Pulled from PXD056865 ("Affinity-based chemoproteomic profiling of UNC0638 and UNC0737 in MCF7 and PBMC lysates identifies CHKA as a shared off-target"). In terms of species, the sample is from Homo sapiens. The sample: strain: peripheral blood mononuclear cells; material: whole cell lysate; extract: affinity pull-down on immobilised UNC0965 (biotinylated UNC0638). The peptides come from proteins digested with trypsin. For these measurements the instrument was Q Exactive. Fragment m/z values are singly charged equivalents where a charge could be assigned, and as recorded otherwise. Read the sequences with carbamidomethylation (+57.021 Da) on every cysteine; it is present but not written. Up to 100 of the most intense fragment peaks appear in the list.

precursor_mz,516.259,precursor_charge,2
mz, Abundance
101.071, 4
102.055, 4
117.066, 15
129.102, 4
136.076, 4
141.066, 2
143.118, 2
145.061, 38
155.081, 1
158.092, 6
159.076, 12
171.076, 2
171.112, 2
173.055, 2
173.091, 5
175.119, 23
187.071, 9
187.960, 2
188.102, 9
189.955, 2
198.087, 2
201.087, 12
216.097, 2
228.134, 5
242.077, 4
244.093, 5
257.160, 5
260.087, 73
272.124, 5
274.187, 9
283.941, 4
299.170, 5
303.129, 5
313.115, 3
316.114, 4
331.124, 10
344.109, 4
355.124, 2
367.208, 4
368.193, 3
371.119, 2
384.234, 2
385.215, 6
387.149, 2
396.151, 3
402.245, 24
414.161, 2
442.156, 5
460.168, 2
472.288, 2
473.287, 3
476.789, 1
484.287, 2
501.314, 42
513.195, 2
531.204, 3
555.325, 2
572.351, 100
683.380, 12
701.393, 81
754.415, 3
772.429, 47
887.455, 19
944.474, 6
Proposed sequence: SGDAEAVQVR, confident
Elemental formula: C41H70N14O17 | Matched intensity: 91% | Source protein: Synaptotagmin-like protein 1 (SYTL1, Q8IYJ3) | Residues: 258-267 | Precursor neutral mass: 1030.503 Da | Order not shown by the fragments: none
Fragment annotation: 175.119 y1, 274.187 y2, 402.245 y3, 501.314 y4, 572.351 y5, 701.393 y6, 772.429 y7, 887.455 y8, 944.474 y9, 145.061 b2, 260.087 b3, 331.124 b4, 460.168 b5, 531.204 b6, 158.092 y1-NH3, 257.160 y2-NH3, 384.234 y3-H2O, 385.215 y3-NH3, 484.287 y4-NH3, 555.325 y5-NH3, 683.380 y6-H2O, 754.415 y7-H2O, 242.077 b3-H2O, 313.115 b4-H2O, 442.156 b5-H2O, 513.195 b6-H2O, 117.066 a2, 303.129 a4, 143.118 internal AV-CO, 159.076 internal DA-CO, 171.112 internal AV, 173.055 internal GD, 173.091 internal AE-CO, 187.071 internal DA, 201.087 internal AE, 228.134 internal VQ, 244.093 internal GDA, 272.124 internal AEA, 299.170 internal AVQ, 316.114 internal DAE, 387.149 internal DAEA, 101.071 imm. Q, 102.055 imm. E